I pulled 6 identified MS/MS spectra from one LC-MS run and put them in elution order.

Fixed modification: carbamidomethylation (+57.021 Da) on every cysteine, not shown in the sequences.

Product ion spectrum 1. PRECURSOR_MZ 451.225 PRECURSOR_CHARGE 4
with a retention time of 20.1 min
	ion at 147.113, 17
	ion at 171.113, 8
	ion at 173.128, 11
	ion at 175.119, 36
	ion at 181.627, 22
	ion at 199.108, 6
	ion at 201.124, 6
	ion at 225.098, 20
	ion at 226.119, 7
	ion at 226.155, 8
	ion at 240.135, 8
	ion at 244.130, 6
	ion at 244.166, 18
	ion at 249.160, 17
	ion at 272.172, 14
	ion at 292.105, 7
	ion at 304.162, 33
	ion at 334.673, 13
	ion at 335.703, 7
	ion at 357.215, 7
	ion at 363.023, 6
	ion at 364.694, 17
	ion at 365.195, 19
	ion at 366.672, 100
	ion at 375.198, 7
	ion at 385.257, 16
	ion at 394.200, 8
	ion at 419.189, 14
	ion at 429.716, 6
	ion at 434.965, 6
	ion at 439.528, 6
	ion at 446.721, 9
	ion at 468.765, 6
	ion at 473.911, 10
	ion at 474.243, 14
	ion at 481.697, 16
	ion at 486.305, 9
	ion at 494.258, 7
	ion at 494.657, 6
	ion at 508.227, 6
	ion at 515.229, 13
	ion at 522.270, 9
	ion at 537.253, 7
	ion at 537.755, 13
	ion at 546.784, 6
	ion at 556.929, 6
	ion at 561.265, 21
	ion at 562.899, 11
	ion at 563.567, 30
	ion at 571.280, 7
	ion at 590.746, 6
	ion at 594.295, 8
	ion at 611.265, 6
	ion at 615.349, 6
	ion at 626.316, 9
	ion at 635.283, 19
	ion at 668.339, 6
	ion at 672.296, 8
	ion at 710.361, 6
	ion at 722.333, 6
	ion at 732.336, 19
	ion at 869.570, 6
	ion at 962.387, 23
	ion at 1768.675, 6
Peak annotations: 175.119 y1 +R | 385.257 y3 +PL | 486.305 y4 +T | 615.349 y5 +E | 522.270 y9^2 | 394.200 y10^3 +H | 626.316 y11^2 +A | 710.361 y13^2 +PA | 473.911 y13^3 | 225.098 b2 +SH | 439.528 b13^3 | 446.721 prec-H2O^4 | 474.243 y13^3+i
First choice: SHSAPAAHAYGHETPLR (confident)
Intensity explained: 19% | Bonds covered: 9 of 16 | Precursor neutral mass: 1800.871 Da

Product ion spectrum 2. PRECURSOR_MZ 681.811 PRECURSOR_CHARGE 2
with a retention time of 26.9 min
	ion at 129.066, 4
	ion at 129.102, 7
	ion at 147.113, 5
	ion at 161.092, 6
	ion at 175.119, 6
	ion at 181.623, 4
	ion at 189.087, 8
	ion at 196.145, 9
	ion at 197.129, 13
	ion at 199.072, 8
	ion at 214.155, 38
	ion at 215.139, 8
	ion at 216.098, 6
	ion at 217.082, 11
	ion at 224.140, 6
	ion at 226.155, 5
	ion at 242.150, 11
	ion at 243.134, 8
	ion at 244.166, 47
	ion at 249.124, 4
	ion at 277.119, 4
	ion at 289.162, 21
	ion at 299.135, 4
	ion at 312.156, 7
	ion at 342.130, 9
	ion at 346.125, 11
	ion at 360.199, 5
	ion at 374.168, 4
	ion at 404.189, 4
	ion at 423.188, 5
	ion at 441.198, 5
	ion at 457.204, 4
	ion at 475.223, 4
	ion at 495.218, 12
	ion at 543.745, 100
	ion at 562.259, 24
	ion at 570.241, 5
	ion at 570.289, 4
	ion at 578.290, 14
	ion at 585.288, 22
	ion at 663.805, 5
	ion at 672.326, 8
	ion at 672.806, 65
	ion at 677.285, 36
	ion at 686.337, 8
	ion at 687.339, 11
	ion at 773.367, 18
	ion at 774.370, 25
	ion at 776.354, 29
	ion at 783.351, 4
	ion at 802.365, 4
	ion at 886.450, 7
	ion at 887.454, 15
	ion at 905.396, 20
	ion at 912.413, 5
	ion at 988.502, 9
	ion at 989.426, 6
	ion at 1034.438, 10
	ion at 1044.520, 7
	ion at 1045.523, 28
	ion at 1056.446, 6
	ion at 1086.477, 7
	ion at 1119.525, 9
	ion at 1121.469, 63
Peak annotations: 175.119 y1 +R | 289.162 y2 +N | 404.189 y3 +D | 475.223 y4 +A | 562.259 y5 +S | 677.285 y6 +D | 776.354 y7 +V | 905.396 y8 +E | 1034.438 y9 +E | 1121.469 y10 +S | 242.150 b2 +QI | 686.337 b6 | 224.140 b2-H2O | 312.156 b3-NH3 | 441.198 b4-NH3 | 570.241 b5-NH3 | 783.351 b7-H2O | 1056.446 b10-H2O | 214.155 a2 | 672.806 prec-H2O^2 | 199.072 int(SE-H2O) | 217.082 int(SE) | 346.125 int(SEE)
First choice: QISEEVDSADNR (confident)
Intensity explained: 45% | Bonds covered: 10 of 11 | Precursor neutral mass: 1361.607 Da
Further peaks fit a co-eluting peptide: TSQGTLSTPEDPK [z=2] - 147.113 y1 | 189.087 b2 | 244.166 y2 | 374.168 b4 | 585.288 y5 | 773.367 y7 | 886.450 y8 | 1044.520 y10

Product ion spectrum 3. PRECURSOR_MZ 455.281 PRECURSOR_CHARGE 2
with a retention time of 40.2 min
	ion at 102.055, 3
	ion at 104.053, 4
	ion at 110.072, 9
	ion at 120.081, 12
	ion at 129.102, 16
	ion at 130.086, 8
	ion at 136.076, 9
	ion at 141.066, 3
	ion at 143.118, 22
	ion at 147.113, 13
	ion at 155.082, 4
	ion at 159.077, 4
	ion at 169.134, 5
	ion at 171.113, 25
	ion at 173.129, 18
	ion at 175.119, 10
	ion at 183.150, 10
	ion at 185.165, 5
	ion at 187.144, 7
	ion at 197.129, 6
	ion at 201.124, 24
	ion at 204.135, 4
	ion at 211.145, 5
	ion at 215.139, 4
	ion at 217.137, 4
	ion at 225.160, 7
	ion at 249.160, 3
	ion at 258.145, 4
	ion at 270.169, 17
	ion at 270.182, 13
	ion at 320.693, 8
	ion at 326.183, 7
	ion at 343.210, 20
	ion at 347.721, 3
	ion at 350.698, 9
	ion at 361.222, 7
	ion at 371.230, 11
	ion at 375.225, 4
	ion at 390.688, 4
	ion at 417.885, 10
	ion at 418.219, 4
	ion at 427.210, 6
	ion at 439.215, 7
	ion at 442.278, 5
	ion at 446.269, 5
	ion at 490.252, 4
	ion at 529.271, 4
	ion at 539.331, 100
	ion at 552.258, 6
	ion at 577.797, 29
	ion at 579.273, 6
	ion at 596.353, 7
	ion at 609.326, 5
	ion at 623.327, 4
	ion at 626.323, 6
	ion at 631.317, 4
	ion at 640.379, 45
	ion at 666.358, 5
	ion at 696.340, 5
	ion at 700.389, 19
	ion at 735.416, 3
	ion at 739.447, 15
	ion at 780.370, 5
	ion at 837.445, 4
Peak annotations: 175.119 y1 +R | 343.210 y3 +PA | 442.278 y4 +V | 539.331 y5 +P | 270.169 y5^2 | 640.379 y6 +T | 320.693 y6^2 | 739.447 y7 +V | 171.113 b2 +GL | 270.182 b3 +V | 371.230 b4 +T | 326.183 y3-NH3 | 361.222 y7-H2O^2 | 143.118 a2 | 169.134 int(PV-CO) | 173.129 int(VT-CO) | 197.129 int(PV) | 201.124 int(VT)
First choice: GLVTPVPAR (confident)
Intensity explained: 54% | Bonds covered: 6 of 8 | Precursor neutral mass: 908.547 Da

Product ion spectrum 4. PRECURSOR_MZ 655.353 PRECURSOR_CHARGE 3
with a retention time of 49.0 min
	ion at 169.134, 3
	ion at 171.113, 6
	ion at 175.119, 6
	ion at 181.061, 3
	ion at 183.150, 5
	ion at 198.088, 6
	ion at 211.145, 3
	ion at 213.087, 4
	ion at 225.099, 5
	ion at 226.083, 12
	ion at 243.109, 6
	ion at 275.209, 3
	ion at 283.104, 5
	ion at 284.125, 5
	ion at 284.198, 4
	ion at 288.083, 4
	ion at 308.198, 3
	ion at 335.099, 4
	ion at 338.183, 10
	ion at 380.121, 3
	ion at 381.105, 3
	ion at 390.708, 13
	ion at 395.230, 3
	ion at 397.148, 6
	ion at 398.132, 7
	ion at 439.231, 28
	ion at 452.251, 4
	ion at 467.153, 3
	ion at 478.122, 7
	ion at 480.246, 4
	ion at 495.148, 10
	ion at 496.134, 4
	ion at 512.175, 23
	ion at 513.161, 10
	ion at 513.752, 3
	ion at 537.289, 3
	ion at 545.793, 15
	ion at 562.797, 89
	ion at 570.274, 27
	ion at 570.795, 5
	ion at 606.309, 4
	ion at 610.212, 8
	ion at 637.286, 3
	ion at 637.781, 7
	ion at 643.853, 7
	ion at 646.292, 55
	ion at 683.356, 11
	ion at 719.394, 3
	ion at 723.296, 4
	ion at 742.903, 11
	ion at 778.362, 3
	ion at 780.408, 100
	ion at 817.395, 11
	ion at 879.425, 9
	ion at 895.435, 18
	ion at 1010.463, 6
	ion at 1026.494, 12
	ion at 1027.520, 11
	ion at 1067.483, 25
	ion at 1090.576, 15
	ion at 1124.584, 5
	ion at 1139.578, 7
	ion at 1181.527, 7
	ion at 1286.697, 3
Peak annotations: 175.119 y1 +R | 537.289 y4 +HQP | 1090.576 y10 | 545.793 y10^2 | 1286.697 y12 +PV | 643.853 y12^2 | 742.903 y14^2 +PT | 284.125 b3 +APD | 480.246 b5 +PV | 452.251 a5
First choice: APDPVPTPVPGSAQLHQPR (probable)
Intensity explained: 10% | Bonds covered: 6 of 18 | Precursor neutral mass: 1963.037 Da
Further peaks fit a co-eluting peptide: QNGDDPLMTYR [z=2] - 243.109 b2 | 338.183 y2 | 439.231 y3 | 570.274 y4 | 683.356 y5 | 780.408 y6 | 895.435 y7 | 1010.463 y8 | 1067.483 y9 | 1181.527 y10

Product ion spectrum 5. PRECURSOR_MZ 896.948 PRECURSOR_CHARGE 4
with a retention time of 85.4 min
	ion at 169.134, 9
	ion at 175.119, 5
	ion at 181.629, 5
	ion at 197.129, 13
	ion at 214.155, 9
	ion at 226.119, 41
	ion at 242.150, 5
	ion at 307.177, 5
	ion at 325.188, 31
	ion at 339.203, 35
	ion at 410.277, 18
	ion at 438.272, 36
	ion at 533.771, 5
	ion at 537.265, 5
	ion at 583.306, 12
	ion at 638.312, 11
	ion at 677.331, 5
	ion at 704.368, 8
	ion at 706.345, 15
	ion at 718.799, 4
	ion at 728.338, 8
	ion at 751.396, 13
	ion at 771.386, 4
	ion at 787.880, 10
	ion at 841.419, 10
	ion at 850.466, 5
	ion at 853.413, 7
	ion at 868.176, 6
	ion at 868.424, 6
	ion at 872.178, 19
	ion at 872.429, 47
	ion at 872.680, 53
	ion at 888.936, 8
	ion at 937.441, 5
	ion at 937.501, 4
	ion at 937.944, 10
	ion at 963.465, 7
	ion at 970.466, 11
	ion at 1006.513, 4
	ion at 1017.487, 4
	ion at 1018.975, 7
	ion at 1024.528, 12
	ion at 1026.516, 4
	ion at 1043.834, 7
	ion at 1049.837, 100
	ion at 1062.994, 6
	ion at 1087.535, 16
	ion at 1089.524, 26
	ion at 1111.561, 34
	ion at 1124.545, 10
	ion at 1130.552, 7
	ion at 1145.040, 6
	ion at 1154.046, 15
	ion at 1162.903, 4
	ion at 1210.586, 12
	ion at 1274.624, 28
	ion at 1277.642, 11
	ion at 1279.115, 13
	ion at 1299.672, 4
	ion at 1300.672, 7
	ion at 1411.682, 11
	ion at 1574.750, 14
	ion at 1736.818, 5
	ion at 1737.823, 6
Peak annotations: 175.119 y1 +R | 537.265 y5 | 638.312 y6 +T | 751.396 y7 +I | 850.466 y8 +V | 937.501 y9 +S | 1024.528 y10 +S | 1111.561 y11 +S | 1274.624 y12 +Y | 1411.682 y13 +H | 706.345 y13^2 | 1574.750 y14 +Y | 787.880 y14^2 | 1089.524 y19^2 | 1154.046 y20^2 +E | 1210.586 y21^2 +I | 1279.115 y22^2 +H | 1017.487 y27^3 | 1049.837 y28^3 +P | 872.178 y31^4 +PQI | 197.129 b2 +VP | 325.188 b3 +Q | 438.272 b4 +I | 583.306 b11^2 | 704.368 b13^2 +IE | 1006.513 y10-H2O | 1145.040 y20-H2O^2 | 307.177 b3-H2O | 169.134 a2 | 410.277 a4 | 214.155 int(QI-CO) | 226.119 int(PQ) | 242.150 int(QI) | 339.203 int(PQI) | 872.429 y31^4+i | 872.680 y31^4+2i
First choice: VPQIPYGSSVHIEPYTELYHYSSSVITSSSTR (confident)
Intensity explained: 78% | Bonds covered: 20 of 31 | Precursor neutral mass: 3583.763 Da

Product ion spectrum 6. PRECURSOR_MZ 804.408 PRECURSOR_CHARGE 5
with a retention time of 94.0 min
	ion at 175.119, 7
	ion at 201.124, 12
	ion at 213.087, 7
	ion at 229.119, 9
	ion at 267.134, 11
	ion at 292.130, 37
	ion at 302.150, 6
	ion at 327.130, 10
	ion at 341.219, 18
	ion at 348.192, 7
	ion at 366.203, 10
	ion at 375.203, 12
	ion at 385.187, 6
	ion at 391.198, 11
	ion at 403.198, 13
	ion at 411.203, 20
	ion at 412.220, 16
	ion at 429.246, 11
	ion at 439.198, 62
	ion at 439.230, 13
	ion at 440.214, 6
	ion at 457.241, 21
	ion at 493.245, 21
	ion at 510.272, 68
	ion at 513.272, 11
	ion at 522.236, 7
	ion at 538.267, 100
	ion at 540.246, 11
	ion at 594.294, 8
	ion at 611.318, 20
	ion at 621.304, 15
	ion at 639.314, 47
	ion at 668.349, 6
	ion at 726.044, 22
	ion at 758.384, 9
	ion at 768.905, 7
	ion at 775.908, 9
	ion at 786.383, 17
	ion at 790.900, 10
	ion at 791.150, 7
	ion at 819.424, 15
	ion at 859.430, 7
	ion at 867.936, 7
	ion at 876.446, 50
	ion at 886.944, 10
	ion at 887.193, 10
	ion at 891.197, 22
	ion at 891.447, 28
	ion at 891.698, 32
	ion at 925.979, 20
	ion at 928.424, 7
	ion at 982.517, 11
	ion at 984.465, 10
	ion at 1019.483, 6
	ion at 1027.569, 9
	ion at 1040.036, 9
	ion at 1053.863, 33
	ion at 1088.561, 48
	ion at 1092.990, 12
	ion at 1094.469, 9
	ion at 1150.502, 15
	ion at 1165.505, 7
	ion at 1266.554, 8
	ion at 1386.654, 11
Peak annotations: 175.119 y1 +R | 668.349 y5 | 1027.569 y8 +FLV | 775.908 y13^2 | 819.424 y14^2 +S | 876.446 y15^2 +N | 925.979 y16^2 +V | 982.517 y17^2 +I | 1040.036 y18^2 +D | 1088.561 y19^2 +P | 726.044 y19^3 | 1053.863 y28^3 | 457.241 b5 | 611.318 b7 +PG | 758.384 b8 +F | 859.430 b9 +T | 375.203 y6-H2O^2 | 867.936 y15-NH3^2 | 327.130 b4-NH3 | 439.230 b5-H2O | 440.214 b5-NH3 | 594.294 b7-NH3 | 1019.483 b20-NH3^2 | 429.246 a5 | 302.150 int(PGF) | 403.198 int(PGFT)
First choice: QASGIPGFTPTEEKDGNLPDIVNSGSLHEFLVNLHER (probable)
Intensity explained: 35% | Bonds covered: 14 of 36 | Precursor neutral mass: 4017.004 Da

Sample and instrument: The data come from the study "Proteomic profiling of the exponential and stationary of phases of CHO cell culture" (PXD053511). The sample was obtained from Cricetulus griseus. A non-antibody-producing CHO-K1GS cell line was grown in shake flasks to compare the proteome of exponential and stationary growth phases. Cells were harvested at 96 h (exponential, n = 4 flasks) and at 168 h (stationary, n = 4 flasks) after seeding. The sample: strain: CHO-K1GS (non-antibody producing); material: cell pellet; medium: CD FortiCHO with 4 mM L-glutamine; treatment: cycloheximide before harvest; dose: 100 µg/ml for 5 min; time: 96 h (exponential phase). The peptides come from proteins digested with trypsin. Fragmentation: HCD; instrument: Orbitrap Eclipse.